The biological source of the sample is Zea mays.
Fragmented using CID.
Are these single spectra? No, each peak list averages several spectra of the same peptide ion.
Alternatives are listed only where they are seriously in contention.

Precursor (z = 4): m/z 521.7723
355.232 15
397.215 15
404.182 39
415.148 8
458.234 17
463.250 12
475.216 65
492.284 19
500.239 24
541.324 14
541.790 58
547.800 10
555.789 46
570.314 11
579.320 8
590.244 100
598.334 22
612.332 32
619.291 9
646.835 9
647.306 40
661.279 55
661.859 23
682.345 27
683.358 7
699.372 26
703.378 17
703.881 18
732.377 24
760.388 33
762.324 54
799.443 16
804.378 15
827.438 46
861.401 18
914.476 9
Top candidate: IQLHPTHPWLVTADANDR - 0.99
PTMs: none | Calculated mass: 2083.0599 Da | Cleavages seen: 10 of 17
Fragment annotation:
355.232 15 b3
397.215 15 internal-PWL
404.182 39 y3
415.148 8 unassigned
458.234 17 unassigned
463.250 12 unassigned
475.216 65 y4
492.284 19 b4
500.239 24 unassigned
541.324 14 unassigned
541.790 58 unassigned
547.800 10 unassigned
555.789 46 b9(2+)
570.314 11 unassigned
579.320 8 unassigned
590.244 100 y5
598.334 22 unassigned
612.332 32 b10(2+)
619.291 9 internal-PTHPW
646.835 9 unassigned
647.306 40 unassigned
661.279 55 y6
661.859 23 b11(2+)
682.345 27 unassigned
683.358 7 unassigned
699.372 26 unassigned
703.378 17 b12-18(2+)
703.881 18 b12-17(2+)
732.377 24 internal-PTHPWL
760.388 33 unassigned
762.324 54 y7
799.443 16 a7
804.378 15 unassigned
827.438 46 b7
861.401 18 y8
914.476 9 unassigned